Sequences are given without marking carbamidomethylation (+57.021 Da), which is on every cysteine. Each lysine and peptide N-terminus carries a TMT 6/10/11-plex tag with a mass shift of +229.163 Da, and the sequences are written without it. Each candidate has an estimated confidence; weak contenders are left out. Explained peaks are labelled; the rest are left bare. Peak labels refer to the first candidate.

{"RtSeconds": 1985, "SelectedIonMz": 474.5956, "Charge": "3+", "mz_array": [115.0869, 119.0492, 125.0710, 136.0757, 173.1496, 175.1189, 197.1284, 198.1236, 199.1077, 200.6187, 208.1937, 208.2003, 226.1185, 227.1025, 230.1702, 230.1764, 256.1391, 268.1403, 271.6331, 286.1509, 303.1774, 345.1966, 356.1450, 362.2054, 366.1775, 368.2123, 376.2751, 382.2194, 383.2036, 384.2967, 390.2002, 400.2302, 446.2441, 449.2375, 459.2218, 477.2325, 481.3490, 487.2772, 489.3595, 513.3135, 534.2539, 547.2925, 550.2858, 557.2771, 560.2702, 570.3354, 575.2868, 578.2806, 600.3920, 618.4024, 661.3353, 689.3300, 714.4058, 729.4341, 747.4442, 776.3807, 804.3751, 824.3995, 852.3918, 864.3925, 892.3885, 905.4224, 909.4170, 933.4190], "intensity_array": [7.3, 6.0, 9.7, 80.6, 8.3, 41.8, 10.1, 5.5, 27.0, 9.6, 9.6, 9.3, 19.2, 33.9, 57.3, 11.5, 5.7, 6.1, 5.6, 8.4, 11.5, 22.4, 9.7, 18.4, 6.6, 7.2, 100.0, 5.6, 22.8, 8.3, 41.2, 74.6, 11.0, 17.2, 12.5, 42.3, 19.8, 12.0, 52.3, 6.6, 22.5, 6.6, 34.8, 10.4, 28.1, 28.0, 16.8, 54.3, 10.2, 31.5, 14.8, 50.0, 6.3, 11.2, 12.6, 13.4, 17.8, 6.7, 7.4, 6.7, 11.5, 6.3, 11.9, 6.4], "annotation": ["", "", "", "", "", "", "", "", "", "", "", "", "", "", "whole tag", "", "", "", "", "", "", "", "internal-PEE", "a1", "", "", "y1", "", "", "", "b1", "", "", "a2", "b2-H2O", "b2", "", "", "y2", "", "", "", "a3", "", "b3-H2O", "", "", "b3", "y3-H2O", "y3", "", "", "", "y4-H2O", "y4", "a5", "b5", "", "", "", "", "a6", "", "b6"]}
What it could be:
1. CSTPEEIK | 99%
PTMs: only the fixed ones; Elemental formula: C55[13C]8H106N12[15N]2O20S; Calculated monoisotopic mass: 1420.7638 Da; From protein: Destrin (DSTN, P60981); Protein positions: 23-30
Another precursor seems to contribute: DETNYGIPQR, charge 3, m/z 474.58; its peaks: y1 175.1189, y2 303.1774, y3 400.2302, y4 513.3135, y5 570.3354, b3 575.2868, b4 689.3300, b5 852.3918, b6 909.4170

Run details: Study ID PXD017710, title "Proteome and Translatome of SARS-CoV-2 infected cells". The sample under study is from Homo sapiens. The sample: run type: fraction series; material: cells; fraction: 2. The digest was prepared with trypsin. Fragmentation by HCD; spectra measured on Q Exactive HF.